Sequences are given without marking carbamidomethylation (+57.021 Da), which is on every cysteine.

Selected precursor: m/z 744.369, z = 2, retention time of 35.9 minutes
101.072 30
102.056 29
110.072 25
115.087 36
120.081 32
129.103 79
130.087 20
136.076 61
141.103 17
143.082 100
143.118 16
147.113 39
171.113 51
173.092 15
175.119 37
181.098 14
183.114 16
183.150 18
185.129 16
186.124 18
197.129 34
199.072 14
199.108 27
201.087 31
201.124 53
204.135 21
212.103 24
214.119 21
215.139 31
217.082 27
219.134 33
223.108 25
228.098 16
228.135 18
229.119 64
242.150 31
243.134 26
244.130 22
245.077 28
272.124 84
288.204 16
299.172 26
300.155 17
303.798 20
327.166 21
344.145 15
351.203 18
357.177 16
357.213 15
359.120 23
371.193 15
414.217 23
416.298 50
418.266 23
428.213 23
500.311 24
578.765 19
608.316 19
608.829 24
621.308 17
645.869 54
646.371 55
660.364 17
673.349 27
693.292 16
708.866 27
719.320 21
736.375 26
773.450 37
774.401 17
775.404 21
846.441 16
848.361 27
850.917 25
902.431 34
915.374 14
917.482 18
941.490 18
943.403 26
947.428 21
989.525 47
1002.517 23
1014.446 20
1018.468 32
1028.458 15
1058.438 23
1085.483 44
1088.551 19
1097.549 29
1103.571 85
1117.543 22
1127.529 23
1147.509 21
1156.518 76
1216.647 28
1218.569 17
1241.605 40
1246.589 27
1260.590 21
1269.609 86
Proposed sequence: AAVEDGSRPSDALLS [very high, 99%]
Modifications: none
Formula: C61H102N18O25
Explained intensity: 22%
Cleavages seen: 7 of 14
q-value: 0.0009
Precursor neutral mass: 1486.723 Da
Cleavage: one end was not made by the enzyme
Fragment assignments: 102.056: imm(E) | 115.087: a2 | 143.082: b2 | 201.124: y2-H2O | 219.134: y2 | 242.150: b3 | 371.193: b4 | 578.765: b12++ | 1002.517: y10 | 1085.483: b11 | 1117.543: y11 | 1156.518: b12 | 1241.605: a13 | 1246.589: y12 | 1269.609: b13

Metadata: The biological source of the sample is Actinia fragacea. Sample details: extract: SDT buffer protein extract, trypsin digest. The proteins underwent trypsin digestion. Acquired on Q Exactive HF with HCD.